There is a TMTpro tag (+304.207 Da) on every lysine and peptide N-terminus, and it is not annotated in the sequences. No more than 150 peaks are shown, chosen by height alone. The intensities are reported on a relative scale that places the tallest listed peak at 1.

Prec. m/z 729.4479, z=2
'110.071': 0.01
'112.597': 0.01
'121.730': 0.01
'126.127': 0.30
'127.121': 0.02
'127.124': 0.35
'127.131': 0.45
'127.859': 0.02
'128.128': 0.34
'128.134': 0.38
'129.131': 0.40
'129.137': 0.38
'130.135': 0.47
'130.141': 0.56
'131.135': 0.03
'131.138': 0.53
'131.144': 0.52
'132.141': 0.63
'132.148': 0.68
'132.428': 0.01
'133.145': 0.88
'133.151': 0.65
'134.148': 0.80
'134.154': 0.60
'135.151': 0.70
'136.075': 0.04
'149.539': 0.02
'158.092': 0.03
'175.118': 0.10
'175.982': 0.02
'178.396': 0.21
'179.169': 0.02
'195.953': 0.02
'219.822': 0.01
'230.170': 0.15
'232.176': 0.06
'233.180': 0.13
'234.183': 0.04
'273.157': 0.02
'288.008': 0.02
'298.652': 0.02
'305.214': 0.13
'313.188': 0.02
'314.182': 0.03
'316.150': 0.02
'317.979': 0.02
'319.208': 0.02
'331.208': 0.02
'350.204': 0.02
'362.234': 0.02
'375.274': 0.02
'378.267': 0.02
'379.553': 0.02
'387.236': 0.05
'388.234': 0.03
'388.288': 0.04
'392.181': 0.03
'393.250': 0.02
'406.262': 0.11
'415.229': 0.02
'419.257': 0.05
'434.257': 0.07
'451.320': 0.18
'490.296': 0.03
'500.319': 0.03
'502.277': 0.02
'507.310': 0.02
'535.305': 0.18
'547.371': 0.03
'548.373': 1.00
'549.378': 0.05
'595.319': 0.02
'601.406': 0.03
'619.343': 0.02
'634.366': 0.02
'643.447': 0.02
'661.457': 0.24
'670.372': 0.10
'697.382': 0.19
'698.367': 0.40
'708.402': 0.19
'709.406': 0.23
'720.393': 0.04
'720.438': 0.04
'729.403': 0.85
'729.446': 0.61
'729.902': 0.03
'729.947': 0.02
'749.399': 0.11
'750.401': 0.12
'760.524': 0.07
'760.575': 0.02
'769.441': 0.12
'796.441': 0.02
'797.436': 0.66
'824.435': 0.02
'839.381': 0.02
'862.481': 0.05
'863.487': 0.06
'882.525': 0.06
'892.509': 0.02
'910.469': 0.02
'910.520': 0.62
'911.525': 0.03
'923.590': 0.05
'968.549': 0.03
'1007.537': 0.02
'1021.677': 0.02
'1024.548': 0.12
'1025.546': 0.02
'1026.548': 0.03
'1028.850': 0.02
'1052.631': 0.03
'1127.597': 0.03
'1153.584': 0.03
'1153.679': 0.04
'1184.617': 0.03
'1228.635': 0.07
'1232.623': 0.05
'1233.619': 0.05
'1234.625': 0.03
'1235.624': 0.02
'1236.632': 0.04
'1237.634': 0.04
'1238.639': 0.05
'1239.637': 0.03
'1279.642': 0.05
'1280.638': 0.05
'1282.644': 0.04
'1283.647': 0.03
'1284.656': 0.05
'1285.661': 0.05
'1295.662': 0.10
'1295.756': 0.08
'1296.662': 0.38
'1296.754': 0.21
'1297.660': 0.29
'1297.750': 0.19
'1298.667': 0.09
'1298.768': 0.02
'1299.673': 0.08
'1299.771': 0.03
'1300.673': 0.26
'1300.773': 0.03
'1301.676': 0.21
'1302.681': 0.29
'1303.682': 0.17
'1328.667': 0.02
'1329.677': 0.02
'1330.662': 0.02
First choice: TEYVLPK [secure, 99%]
Chemical formula: C56[13C]14H114N10[15N]4O18 | Precursor mass error: +1.8 ppm | Bond coverage: 6 of 6 | Observed mass: 1456.881 Da | Stretches of unproven order: none
Interpreted peaks:
126.13	tag reporter
127.12	tag reporter
127.12	tag reporter
127.13	tag reporter
128.13	tag reporter
128.13	tag reporter
129.13	tag reporter
129.14	tag reporter
130.14	tag reporter
130.14	tag reporter
131.14	tag reporter
131.14	tag reporter
131.14	tag reporter
132.14	tag reporter
132.15	tag reporter
133.15	tag reporter
133.15	tag reporter
134.15	tag reporter
134.15	tag reporter
135.15	tag reporter
136.08	imm Y
305.21	whole tag
378.27	a1
392.18	EYV internal
406.26	b1
451.32	y1
507.31	a2
535.31	b2
548.37	y2
549.38	y2 iso1
643.45	y3-H2O
661.46	y3
670.37	a3
698.37	b3
720.44	p-H2O^2
729.45	p^2
729.95	p^2 iso1
760.52	y4
769.44	a4
797.44	b4
882.53	a5
892.51	b5-H2O
910.52	b5
911.53	b5 iso1
923.59	y5
1052.63	y6

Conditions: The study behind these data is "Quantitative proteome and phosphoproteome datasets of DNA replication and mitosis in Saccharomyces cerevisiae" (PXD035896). Derived from Saccharomyces cerevisiae. Sample details: strain: W303; material: cells; genotype: wild type; medium: YEPD (yeast extract, peptone, glucose); method: TMT isobaric labelling. Digestion protease: trypsin. The fragments were produced by HCD.